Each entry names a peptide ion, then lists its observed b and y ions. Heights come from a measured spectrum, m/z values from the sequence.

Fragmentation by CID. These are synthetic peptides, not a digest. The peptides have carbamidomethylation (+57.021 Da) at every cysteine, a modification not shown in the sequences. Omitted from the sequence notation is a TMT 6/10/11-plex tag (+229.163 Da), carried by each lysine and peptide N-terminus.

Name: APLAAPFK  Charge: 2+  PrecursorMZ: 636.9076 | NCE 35
301.207 0.560 [b1]
376.276 0.230 [y1]
398.260 0.030 [b2]
486.808 0.100 [y7^2]
511.344 0.100 [b3]
523.344 0.050 [y2]
582.381 0.340 [b4]
620.397 0.850 [y3]
653.418 0.550 [b5]
691.434 0.270 [y4]
750.471 0.020 [b6]
762.471 0.140 [y5]
875.555 0.080 [y6]
897.540 0.070 [b7]
972.608 1.000 [y7]

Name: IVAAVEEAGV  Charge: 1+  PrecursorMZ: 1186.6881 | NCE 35
343.254 0.010 [b1]
442.323 0.060 [b2]
513.360 0.140 [b3]
584.397 0.190 [b4]
603.298 0.010 [y6]
674.336 0.020 [y7]
683.465 0.180 [b5]
745.373 0.010 [y8]
812.508 0.280 [b6]
844.441 0.020 [y9]
941.551 0.430 [b7]
1012.588 0.390 [b8]
1069.609 1.000 [b9]

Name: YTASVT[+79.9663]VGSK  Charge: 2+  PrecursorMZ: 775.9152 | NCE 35
376.276 0.170 [y1]
393.234 0.190 [b1]
450.244 0.020 [y6^2]
463.308 0.130 [y2]
493.760 0.010 [y7^2]
494.281 0.140 [b2]
520.329 0.720 [y3]
565.318 0.200 [b3]
619.398 1.000 [y4]
652.350 0.160 [b4]
751.419 0.300 [b5]
800.412 0.060 [y5]
899.480 0.030 [y6]
932.433 0.040 [b6]
986.512 0.100 [y7]
1031.501 0.060 [b7]
1057.549 0.050 [y8]
1088.523 0.050 [b8]
1158.597 0.100 [y9]
1175.555 0.030 [b9]

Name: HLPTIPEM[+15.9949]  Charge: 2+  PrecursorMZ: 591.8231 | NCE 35
392.149 0.871 [y3]
480.313 0.074 [b2]
509.300 0.130 [b7^2]
678.414 0.019 [b4]
703.333 0.037 [y6]
791.498 1.000 [b5]
1017.593 0.019 [b7]

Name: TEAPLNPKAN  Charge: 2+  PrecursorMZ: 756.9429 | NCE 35
331.218 0.160 [b1]
386.729 0.040 [y5^2]
443.271 0.020 [y6^2]
460.260 0.870 [b2]
491.798 0.030 [y7^2]
527.316 0.020 [y8^2]
531.298 0.810 [b3]
561.356 0.020 [y3]
628.350 0.070 [b4]
655.398 0.610 [b8^2]
658.409 0.750 [y4]
690.916 0.540 [b9^2]
741.434 0.190 [b5]
772.451 0.170 [y5]
855.477 0.600 [b6]
885.536 0.060 [y6]
952.530 0.020 [b7]
982.588 1.000 [y7]
1053.625 0.420 [y8]
1182.668 0.160 [y9]

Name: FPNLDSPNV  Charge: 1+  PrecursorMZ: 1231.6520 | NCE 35
377.239 0.050 [b1]
416.214 0.010 [y4]
588.334 0.050 [b3]
701.418 0.070 [b4]
816.445 1.000 [b5]
855.421 0.270 [y8]
903.477 0.410 [b6]
1000.530 0.020 [b7]
1114.573 0.140 [b8]

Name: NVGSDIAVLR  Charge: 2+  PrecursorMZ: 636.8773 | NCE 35
288.203 0.020 [y2]
344.213 0.190 [b1]
387.271 0.010 [y3]
415.740 0.080 [y8^2]
443.282 0.190 [b2]
458.309 0.040 [y4]
500.303 0.030 [b3]
571.393 0.970 [y5]
587.335 0.030 [b4]
686.420 0.040 [y6]
702.362 1.000 [b5]
773.452 0.020 [y7]
815.446 0.100 [b6]
830.473 0.250 [y8]
886.483 0.220 [b7]
929.541 0.150 [y9]
985.552 0.230 [b8]
1098.636 0.130 [b9]

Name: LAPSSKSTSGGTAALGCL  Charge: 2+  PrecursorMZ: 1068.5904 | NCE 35
343.254 0.110 [b1]
414.291 0.230 [b2]
462.238 0.010 [y4]
533.275 0.020 [y5]
598.376 0.030 [b4]
604.312 0.010 [y6]
659.393 0.050 [b9^2]
685.408 0.020 [b5]
687.903 0.060 [b10^2]
705.360 0.010 [y7]
716.414 0.080 [b11^2]
726.390 0.010 [y13^2]
766.938 0.230 [b12^2]
769.906 0.020 [y14^2]
802.456 0.540 [b13^2]
819.403 0.020 [y9]
837.975 1.000 [b14^2]
861.948 0.080 [y16^2]
894.517 0.860 [b15^2]
897.467 0.060 [y17^2]
906.435 0.020 [y10]
923.028 0.310 [b16^2]
1003.043 0.400 [b17^2]
1007.483 0.020 [y11]
1042.666 0.070 [b6]
1094.515 0.010 [y12]
1129.698 0.040 [b7]
1230.746 0.050 [b8]
1317.778 0.060 [b9]
1374.799 0.080 [b10]
1431.821 0.070 [b11]
1451.773 0.030 [y13]
1532.868 0.050 [b12]
1538.805 0.020 [y14]
1603.906 0.060 [b13]
1625.837 0.010 [y15]
1674.943 0.060 [b14]
1722.889 0.290 [y16]
1788.027 0.020 [b15]
1793.927 0.120 [y17]
1845.048 0.020 [b16]

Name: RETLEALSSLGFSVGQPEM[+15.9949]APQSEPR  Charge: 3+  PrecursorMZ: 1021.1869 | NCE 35
465.266 0.020 [b6^2]
488.246 0.020 [y4]
565.324 0.010 [b8^2]
579.266 0.100 [y10^2]
616.362 0.020 [b3]
643.296 0.030 [y11^2]
665.382 0.030 [b10^2]
671.806 0.020 [y12^2]
693.893 0.120 [b11^2]
713.358 0.250 [y6]
764.857 0.010 [y14^2]
767.427 0.140 [b12^2]
784.395 0.070 [y7]
810.943 0.190 [b13^2]
860.478 0.200 [b14^2]
888.988 0.100 [b15^2]
929.525 0.020 [b6]
931.430 0.070 [y8]
953.018 1.000 [b16^2]
966.960 0.090 [y18^2]
1042.609 0.050 [b7]
1060.473 0.030 [y9]
1066.065 0.030 [b18^2]
1067.018 0.010 [y20^2]
1129.641 0.040 [b8]
1139.583 0.140 [b19^2]
1157.526 0.500 [y10]
1175.102 0.190 [b20^2]
1216.673 0.020 [b9]
1285.584 0.040 [y11]
1287.657 0.030 [b22^2]
1329.758 0.060 [b10]
1331.173 0.050 [b23^2]
1338.645 0.010 [y25^2]
1342.606 0.230 [y12]
1386.779 0.050 [b11]
1395.694 0.360 [b24^2]
1441.674 0.050 [y13]
1444.221 0.020 [b25^2]
1528.706 0.040 [y14]
1533.847 0.020 [b12]
1620.879 0.030 [b13]
1719.948 0.040 [b14]
1732.796 0.020 [y16]
1776.969 0.030 [b15]
1905.028 0.080 [b16]